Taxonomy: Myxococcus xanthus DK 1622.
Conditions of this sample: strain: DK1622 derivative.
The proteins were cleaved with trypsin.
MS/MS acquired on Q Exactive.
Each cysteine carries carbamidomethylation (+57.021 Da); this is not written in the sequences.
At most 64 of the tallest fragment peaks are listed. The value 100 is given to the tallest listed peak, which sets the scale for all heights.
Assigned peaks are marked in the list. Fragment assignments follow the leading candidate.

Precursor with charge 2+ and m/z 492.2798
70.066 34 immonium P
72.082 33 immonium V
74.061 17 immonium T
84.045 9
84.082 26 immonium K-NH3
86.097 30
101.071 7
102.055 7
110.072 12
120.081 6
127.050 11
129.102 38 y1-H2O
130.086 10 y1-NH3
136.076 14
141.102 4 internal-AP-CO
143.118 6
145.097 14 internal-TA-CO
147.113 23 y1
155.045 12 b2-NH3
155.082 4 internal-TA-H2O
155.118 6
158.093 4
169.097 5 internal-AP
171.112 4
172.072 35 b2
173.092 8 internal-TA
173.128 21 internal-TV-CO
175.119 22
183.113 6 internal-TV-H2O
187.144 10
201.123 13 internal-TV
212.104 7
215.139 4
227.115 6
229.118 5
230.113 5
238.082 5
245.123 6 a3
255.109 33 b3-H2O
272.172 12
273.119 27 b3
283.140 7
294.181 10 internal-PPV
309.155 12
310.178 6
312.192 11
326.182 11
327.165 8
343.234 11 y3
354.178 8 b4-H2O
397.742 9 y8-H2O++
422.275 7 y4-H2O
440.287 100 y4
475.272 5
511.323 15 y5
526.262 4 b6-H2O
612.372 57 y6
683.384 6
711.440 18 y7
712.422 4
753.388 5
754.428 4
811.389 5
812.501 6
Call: GNTVTAPPVK (99%)
Modified residues: none
Elemental formula: C43H74N12O14
Calculated mass: 982.5447 Da
Share of listed intensity explained: 68%
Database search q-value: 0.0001
From protein: Methionyl-tRNA formyltransferase (fmt, Q1DCG7)
Residues: 42-51
Measured neutral mass: 982.545 Da